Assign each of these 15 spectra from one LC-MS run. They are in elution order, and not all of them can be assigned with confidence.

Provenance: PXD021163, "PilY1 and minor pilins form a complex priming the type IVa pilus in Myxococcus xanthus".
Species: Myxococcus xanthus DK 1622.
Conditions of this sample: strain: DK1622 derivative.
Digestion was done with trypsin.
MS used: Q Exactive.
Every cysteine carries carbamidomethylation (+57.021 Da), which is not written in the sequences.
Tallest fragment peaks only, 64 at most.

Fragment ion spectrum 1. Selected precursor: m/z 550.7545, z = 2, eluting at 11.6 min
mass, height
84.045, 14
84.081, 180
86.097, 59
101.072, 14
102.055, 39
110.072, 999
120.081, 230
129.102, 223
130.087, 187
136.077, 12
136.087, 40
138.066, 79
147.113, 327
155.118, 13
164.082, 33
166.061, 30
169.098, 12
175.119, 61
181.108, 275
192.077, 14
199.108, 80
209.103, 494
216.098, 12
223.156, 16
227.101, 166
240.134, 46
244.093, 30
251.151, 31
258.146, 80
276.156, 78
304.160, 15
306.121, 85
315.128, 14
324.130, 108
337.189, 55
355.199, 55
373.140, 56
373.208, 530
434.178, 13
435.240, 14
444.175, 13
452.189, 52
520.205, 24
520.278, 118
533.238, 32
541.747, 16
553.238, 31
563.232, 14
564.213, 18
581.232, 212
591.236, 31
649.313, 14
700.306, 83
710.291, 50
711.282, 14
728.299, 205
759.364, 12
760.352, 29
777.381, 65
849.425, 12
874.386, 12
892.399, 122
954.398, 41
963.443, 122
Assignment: unassigned

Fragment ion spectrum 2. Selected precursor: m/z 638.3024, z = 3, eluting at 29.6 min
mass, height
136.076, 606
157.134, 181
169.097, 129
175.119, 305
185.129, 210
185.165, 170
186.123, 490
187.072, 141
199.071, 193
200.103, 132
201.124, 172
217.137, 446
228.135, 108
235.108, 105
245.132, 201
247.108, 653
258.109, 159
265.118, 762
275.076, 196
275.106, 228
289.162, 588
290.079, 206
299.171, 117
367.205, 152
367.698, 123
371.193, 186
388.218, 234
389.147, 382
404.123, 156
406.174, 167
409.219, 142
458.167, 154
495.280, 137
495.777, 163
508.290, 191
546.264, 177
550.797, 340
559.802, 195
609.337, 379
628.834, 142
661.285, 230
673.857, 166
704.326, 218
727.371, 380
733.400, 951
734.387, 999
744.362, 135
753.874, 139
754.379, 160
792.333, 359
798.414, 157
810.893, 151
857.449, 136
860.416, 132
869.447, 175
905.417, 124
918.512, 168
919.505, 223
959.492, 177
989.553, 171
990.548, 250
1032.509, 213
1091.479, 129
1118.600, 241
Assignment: no confident match

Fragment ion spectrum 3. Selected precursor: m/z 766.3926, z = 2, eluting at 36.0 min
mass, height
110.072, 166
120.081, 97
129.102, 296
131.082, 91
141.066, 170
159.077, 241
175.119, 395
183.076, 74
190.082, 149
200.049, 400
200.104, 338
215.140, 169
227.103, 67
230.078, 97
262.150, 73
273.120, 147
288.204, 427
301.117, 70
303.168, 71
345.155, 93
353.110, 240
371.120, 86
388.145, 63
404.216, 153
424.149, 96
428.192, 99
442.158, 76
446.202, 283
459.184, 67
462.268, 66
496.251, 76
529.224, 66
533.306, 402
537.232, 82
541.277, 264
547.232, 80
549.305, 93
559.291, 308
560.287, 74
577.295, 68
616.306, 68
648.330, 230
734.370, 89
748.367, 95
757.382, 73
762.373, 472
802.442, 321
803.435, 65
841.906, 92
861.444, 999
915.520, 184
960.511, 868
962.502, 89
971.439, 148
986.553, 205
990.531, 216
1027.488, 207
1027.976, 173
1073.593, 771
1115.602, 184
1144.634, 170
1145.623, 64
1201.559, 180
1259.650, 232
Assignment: no reliable match

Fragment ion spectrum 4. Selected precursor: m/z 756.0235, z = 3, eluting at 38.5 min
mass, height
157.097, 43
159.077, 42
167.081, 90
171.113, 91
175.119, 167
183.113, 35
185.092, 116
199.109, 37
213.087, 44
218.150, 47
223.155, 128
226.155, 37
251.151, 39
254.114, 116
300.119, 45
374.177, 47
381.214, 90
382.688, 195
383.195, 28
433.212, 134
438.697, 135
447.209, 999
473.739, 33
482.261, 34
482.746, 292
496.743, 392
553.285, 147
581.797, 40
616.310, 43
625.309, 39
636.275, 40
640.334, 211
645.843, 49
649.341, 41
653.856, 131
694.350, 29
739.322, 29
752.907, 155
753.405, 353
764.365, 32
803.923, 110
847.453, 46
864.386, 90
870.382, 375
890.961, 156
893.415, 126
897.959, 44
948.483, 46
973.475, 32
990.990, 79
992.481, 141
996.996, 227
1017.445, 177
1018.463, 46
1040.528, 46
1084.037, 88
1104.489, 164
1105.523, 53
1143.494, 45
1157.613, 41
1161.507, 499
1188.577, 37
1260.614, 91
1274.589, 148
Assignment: unassigned

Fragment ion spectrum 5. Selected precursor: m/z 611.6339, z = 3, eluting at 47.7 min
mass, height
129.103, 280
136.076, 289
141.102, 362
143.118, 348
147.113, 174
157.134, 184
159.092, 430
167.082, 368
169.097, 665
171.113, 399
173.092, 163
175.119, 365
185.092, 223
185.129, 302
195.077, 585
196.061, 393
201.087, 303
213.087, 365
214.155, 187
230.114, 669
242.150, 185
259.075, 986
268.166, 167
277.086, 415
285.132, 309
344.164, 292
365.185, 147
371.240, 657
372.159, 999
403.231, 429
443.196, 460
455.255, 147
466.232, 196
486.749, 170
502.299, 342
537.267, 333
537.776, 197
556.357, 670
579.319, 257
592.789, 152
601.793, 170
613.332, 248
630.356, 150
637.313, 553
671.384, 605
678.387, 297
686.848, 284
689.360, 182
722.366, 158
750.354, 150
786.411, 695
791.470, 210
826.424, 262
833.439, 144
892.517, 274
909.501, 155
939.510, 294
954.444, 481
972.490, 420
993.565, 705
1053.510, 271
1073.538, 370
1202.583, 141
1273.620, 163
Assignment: no reliable match
A peptide near this m/z would explain some peaks: TQTTIVLTSMK (2+), giving y1 147.113, b2 230.114, y3 365.185, y4 466.232, y5 579.319, y6 678.387, y7 791.470, y8 892.517, y9 993.565

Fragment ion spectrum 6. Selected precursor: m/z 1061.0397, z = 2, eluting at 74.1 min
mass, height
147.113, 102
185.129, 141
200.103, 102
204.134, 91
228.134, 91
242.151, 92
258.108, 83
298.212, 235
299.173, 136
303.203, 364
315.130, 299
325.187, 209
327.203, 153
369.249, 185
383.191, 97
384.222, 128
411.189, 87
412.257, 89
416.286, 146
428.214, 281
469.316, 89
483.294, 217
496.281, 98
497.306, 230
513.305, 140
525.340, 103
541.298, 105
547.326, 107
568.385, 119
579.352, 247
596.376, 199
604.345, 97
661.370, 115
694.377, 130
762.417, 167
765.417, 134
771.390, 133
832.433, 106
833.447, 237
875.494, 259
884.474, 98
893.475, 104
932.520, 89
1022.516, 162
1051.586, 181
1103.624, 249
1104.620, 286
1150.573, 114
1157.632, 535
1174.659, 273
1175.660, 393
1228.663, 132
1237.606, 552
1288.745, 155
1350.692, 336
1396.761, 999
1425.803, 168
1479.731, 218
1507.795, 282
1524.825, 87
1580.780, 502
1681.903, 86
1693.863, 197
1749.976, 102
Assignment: unidentified

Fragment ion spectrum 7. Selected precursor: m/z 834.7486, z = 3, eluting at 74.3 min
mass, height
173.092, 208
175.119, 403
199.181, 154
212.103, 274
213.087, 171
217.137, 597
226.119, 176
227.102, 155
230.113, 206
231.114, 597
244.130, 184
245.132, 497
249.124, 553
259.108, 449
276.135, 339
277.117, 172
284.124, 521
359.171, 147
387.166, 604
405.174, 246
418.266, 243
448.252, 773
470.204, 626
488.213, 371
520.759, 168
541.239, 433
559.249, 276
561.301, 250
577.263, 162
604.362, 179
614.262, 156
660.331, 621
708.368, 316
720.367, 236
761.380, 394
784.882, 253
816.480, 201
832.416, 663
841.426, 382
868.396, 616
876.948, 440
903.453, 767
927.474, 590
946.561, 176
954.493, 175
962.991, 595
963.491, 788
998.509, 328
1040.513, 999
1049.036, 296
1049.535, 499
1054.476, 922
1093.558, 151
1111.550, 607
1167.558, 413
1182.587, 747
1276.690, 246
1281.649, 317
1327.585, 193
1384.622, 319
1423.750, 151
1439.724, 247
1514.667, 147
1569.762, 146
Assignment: none found

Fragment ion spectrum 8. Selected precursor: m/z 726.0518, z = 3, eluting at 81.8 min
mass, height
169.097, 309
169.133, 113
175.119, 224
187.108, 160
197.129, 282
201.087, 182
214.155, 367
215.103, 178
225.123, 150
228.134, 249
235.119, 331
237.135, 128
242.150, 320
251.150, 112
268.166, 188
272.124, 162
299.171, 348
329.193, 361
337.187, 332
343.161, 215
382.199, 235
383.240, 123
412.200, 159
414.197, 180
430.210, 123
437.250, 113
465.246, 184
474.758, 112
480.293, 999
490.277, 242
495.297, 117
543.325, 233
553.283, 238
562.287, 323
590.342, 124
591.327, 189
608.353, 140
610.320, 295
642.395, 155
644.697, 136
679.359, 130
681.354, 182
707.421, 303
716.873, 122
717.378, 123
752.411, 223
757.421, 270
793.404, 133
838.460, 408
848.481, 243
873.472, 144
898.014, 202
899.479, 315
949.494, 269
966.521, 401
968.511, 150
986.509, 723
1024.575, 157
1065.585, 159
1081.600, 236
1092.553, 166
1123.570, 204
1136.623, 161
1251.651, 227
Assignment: QLGMPAVNLDAVQMVQPHVK with an M+1 precursor (fairly high, 90%)
Intensity explained: 43%
Ions assigned:
214.155 a2
225.123 b2-NH3
242.150 b2
268.166 int. PAV
299.171 b3
343.161 int. NLD
383.240 y3
412.200 b4-H2O
414.197 int. NLDA
430.210 b4
480.293 y4
591.327 y5-NH3
608.353 y5
610.320 int. PAVNLD
679.359 b7-H2O
707.421 y6
793.404 b8-H2O
838.460 y7
873.472 y16²⁺
949.494 y8-NH3
966.521 y8
1065.585 y9
1092.553 b11-H2O
1136.623 y10
1251.651 y11

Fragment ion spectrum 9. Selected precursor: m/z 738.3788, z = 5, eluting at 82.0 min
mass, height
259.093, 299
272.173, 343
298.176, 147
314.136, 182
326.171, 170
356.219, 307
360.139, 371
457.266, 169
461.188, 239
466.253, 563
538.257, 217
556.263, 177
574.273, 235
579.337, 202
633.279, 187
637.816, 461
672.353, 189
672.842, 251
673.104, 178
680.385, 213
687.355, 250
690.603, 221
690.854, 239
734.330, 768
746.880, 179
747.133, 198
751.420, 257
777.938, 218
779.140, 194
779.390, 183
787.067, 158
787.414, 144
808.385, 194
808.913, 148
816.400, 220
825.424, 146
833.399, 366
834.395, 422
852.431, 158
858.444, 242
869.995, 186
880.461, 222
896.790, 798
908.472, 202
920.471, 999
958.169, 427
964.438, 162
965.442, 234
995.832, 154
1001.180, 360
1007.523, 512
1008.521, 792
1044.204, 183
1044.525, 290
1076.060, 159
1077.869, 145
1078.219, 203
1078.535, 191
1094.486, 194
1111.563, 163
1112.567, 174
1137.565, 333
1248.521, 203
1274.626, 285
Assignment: none found

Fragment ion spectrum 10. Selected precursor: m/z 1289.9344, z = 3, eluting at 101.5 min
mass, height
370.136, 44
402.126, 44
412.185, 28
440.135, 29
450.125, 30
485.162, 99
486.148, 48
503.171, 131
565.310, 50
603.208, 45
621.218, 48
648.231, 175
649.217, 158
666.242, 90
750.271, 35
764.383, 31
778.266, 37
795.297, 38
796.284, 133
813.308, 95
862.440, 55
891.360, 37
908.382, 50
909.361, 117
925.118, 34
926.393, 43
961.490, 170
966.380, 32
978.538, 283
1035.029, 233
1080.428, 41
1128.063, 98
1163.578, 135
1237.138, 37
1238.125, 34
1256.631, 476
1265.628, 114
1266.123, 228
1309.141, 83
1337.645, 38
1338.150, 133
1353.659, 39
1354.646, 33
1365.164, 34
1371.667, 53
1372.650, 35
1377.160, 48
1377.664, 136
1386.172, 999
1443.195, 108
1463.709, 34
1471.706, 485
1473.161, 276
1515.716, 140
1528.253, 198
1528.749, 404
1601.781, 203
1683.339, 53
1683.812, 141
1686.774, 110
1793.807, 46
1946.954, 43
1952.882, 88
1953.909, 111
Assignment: unidentified

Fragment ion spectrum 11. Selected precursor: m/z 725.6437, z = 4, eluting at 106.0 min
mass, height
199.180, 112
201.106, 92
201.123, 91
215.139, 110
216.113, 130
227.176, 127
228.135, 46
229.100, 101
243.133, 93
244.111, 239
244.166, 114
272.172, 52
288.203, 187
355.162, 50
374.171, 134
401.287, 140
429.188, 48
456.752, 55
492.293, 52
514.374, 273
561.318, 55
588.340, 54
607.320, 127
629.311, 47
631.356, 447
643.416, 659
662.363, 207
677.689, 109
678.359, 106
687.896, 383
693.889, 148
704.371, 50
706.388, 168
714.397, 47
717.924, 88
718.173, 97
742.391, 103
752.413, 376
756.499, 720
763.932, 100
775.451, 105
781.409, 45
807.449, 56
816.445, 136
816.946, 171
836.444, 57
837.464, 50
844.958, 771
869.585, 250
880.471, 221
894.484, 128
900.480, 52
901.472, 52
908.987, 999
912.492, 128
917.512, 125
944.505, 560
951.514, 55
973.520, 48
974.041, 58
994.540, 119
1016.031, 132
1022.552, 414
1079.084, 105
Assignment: unknown
A peptide near this m/z would explain some peaks: LAAHVDVKPEQVVLGSGSNELIELLIR (4+), giving y2 288.203, y3 401.287, b5 492.293, y4 514.374, b6 607.320, y5 643.416, b7 706.388, y6 756.499, y7 869.585

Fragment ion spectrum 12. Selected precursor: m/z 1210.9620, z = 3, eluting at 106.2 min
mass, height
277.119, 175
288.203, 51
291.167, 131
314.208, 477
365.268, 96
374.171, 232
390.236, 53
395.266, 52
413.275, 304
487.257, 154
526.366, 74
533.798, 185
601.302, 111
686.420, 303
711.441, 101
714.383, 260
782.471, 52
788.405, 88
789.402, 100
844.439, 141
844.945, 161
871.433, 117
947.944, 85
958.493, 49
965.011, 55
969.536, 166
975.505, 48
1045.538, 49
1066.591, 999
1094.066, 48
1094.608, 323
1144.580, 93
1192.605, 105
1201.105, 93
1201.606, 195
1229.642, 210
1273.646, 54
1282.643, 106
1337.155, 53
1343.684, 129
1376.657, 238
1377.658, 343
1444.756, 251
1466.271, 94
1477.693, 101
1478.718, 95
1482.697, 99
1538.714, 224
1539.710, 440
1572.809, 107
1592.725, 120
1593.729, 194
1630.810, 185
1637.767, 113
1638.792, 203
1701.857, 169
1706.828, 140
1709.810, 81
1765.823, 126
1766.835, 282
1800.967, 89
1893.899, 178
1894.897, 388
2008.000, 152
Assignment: unassigned
A peptide near this m/z would explain some peaks: SIIVLGAGAVGCEFASVFNHVGSK (2+), giving y3 291.167, b3 314.208, y4 390.236, b4 413.275, b8 711.441, y7 788.405, y10 1045.538, y11 1192.605, y14 1538.714, y15 1637.767, y17 1765.823, y19 1893.899

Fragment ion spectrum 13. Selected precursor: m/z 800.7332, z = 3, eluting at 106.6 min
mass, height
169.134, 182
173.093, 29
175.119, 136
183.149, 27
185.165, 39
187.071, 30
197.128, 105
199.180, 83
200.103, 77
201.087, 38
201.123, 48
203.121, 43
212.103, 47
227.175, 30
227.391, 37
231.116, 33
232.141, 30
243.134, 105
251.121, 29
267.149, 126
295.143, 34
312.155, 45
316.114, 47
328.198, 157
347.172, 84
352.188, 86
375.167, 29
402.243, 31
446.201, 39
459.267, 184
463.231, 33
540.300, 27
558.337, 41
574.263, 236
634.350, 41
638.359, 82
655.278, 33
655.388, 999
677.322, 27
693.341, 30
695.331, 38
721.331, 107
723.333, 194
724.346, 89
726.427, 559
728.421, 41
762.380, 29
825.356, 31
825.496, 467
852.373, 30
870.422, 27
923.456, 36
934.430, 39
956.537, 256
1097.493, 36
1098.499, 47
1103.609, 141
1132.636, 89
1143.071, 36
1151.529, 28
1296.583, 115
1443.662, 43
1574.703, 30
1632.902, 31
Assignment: unidentified

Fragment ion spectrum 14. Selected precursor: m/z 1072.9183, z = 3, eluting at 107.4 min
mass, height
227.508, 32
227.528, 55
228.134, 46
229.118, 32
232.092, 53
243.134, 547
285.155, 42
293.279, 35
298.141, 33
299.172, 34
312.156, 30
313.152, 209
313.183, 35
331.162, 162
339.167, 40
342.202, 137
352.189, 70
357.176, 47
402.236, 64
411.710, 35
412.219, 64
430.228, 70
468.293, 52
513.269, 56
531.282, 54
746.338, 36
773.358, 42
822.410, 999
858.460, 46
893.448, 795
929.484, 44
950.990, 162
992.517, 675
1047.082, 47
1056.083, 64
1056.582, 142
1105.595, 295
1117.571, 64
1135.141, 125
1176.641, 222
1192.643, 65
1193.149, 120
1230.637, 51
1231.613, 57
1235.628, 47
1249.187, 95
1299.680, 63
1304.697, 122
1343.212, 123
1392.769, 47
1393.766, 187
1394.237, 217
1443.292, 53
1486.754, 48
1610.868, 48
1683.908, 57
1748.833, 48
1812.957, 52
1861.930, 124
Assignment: unassigned

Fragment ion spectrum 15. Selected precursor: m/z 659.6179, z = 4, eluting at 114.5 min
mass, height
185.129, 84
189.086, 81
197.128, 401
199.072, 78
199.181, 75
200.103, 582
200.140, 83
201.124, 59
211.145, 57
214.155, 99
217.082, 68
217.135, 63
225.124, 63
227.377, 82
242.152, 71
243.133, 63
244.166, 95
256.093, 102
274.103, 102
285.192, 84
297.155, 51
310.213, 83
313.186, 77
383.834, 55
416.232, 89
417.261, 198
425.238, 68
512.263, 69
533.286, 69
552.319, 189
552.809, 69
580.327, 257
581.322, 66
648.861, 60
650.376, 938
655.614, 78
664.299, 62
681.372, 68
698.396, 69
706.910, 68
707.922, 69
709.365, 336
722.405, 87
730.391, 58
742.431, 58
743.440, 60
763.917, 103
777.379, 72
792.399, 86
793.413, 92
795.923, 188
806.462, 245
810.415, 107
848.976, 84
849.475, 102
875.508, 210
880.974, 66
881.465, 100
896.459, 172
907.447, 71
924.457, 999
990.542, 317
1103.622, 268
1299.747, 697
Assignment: unidentified